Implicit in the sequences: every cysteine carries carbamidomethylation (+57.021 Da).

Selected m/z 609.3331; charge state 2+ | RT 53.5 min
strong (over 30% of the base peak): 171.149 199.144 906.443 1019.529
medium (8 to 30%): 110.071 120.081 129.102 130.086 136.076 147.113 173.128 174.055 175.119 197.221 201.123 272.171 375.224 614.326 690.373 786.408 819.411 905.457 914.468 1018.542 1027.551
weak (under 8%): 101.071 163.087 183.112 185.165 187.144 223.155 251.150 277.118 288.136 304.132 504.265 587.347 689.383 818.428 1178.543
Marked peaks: 147.11 (y1); 375.22 (y3); 504.27 (y4); 690.37 (y6); 819.41 (y7); 906.44 (y8); 1019.53 (y9); 199.14 (b2); 129.10 (y1-H2O); 130.09 (y1-NH3); 171.15 (a2); 173.13 (int(LS-CO)); 183.11 (int(LS-H2O)); 201.12 (int(LS))
Call: VVLSESVQ(deam)VEK, 0.99
Molecular formula: C53H92N12O20
Monoisotopic mass: 1216.6551 Da
Precursor error: -2.8 ppm
Matched intensity: 58%
Bonds covered: 7 of 10
Observed mass: 1216.652 Da
Residues the ladder does not order: S6-V7, V9-E10

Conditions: The sample comes from Homo sapiens. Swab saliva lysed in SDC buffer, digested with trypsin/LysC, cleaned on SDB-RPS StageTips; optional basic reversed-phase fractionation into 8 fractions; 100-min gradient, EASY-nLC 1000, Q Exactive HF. Sample details: material: saliva; clinical group: healthy; fraction: 7. Protein digestion was performed with trypsin. Acquired with HCD fragmentation.